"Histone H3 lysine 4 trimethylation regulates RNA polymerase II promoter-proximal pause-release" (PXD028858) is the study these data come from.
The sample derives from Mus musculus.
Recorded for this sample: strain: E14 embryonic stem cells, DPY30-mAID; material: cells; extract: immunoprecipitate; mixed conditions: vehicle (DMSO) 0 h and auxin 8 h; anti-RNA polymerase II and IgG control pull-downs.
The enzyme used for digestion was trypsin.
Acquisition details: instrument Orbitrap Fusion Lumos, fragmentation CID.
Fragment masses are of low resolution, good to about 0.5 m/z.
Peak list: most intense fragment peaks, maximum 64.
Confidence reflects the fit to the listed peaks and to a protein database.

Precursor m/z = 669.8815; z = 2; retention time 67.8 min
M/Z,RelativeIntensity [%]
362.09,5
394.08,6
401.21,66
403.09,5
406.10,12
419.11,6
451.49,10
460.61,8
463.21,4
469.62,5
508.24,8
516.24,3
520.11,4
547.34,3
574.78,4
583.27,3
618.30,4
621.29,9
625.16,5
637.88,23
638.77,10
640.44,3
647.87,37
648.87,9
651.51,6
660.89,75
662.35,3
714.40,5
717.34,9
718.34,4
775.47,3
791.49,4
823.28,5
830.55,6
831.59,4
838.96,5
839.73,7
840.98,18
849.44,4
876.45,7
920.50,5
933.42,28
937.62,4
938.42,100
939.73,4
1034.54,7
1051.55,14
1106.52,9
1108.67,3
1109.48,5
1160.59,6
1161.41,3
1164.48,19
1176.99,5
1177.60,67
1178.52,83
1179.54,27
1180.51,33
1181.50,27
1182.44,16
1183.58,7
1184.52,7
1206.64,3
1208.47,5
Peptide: (tmtpro)-TGGTTTDLLR (confidence 99%)
Elemental formula: C50[13C]7H100N14[15N]2O20 | Monoisotopic mass: 1337.7475 Da | Mass error: +0.7 ppm | Intensity explained: 38% | Cleavages seen: 8 of 9 | Protein: Transcription elongation factor A protein 3 (Tcea3, P23881) | Protein positions: 299-308 | Protein's organism: Mus musculus | Neutral mass: 1337.748 Da
Fragment matches:
y(3) 401.21
y(4) 516.24
y(8) 876.45
y(9) 933.42
b(1) 406.10
b(2) 463.21
b(3) 520.11
b(4) 621.29
b(6) 823.28
b(7) 938.42
b(8) 1051.55
b(9) 1164.48
parent-H2O^2 660.89